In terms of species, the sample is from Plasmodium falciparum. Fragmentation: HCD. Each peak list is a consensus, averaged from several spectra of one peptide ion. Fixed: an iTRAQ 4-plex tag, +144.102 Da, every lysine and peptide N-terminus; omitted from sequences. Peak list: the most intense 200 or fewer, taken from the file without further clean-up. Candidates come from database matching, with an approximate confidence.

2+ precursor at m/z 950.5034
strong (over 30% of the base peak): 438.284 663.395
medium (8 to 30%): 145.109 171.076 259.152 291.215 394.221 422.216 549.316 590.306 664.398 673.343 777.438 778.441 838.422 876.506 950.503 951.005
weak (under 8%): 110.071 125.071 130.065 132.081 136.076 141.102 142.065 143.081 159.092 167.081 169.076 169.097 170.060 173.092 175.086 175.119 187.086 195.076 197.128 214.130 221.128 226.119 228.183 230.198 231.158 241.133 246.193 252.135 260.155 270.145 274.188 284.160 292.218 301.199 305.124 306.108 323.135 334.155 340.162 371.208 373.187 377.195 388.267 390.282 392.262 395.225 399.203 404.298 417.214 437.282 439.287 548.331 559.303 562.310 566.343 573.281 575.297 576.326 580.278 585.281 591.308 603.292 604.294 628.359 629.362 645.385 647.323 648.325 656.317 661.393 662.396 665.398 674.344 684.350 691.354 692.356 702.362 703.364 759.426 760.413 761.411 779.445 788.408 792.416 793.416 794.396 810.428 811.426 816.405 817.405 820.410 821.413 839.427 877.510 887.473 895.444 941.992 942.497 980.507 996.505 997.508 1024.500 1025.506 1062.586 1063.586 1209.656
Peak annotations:
291.215	y(1)
438.284	y(2)
566.343	y(3)
663.395	y(4)
777.438	y(5)
876.506	y(6)
1062.586	y(7)
1209.656	y(8)
259.152	b(1)
422.216	b(2)
590.306	b(4)
691.354	b(5)
838.422	b(6)
1024.500	b(7)
274.188	y(1)-NH3
548.331	y(3)-H2O
549.316	y(3)-NH3
645.385	y(4)-H2O
760.413	y(5)-NH3
573.281	b(4)-NH3
673.343	b(5)-H2O
820.410	b(6)-H2O
231.158	a(1)
394.221	a(2)
562.310	a(4)
810.428	a(6)
996.505	a(7)
941.992	prec-NH3²⁺
950.503	prec²⁺
141.102	PA-CO internal
169.097	PA internal
173.092	AT internal
226.119	PQ internal
252.135	PAT-H2O internal
270.145	PAT internal
334.155	FW internal
340.162	NPQ internal
373.187	PQF internal
417.214	PATF internal
603.292	PATFW internal
702.362	PATFWV internal
136.076	imm(Y)
159.092	imm(W)
145.109	whole tag
260.155	b(1) 13C
292.218	y(1) 13C
395.225	a(2) 13C
439.287	y(2) 13C
591.308	b(4) 13C
604.294	PATFW internal 13C
664.398	y(4) 13C
665.398	y(4) 13C2
674.344	b(5)-H2O 13C
692.356	b(5) 13C
703.364	PATFWV internal 13C
761.411	y(5)-NH3 13C
778.441	y(5) 13C
779.445	y(5) 13C2
811.426	a(6) 13C
821.413	b(6)-H2O 13C
839.427	b(6) 13C
877.510	y(6) 13C
942.497	prec-NH3²⁺ 13C
951.005	prec²⁺ 13C
997.508	a(7) 13C
1025.506	b(7) 13C
1063.586	y(7) 13C
Potential peptides:
* NYPATFWVNPQFK	0.99
Chemical formula: C87[13C]6H130N20[15N]2O21
Calculated mass: 1898.9923 Da
Matched intensity: 83%
Residues whose order the peaks leave open: P3-A4